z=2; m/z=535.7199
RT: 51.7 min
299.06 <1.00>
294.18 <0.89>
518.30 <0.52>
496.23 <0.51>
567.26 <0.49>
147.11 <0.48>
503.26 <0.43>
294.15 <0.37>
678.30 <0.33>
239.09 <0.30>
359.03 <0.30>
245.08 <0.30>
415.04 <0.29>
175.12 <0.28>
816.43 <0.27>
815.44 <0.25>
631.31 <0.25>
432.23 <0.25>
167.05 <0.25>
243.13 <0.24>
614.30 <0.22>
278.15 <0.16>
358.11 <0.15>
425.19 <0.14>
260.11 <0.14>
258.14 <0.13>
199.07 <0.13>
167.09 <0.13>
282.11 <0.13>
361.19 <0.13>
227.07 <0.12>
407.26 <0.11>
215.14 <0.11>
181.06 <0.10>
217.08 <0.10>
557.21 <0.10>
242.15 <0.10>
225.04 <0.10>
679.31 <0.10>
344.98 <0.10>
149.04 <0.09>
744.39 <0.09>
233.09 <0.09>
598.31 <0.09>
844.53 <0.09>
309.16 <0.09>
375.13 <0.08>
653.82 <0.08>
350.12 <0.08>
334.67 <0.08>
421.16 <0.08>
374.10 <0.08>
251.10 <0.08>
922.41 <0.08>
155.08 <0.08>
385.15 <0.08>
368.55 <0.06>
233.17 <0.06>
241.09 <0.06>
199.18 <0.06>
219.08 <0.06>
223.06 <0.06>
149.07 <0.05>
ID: EDMQAAM[Oxidation]MK (tentative); EDMQAAMM[Oxidation]K (tentative)
Neutral mass: 1069.425 Da
Assigned peaks, taking the likeliest candidate: 496.23 [y4]; 567.26 [y5]; 147.11 [y1]; 503.26 [y5-CH4SO]; 678.30 [y6-NH3]; 245.08 [b2]; 432.23 [y4-CH4SO]; 278.15 [y2]; 358.11 [b3-H2O]; 425.19 [y3]; 361.19 [y3-CH4SO]; 227.07 [b2-H2O]; 217.08 [a2]; 557.21 [b5-H2O]; 375.13 [int(DMQ)]; 350.12 [int(AM[Oxidation]M)]; 421.16 [int(AAM[Oxidation]M)]

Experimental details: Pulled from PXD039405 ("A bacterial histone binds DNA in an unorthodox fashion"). The proteins underwent trypsin digestion. Fragmentation technique: HCD.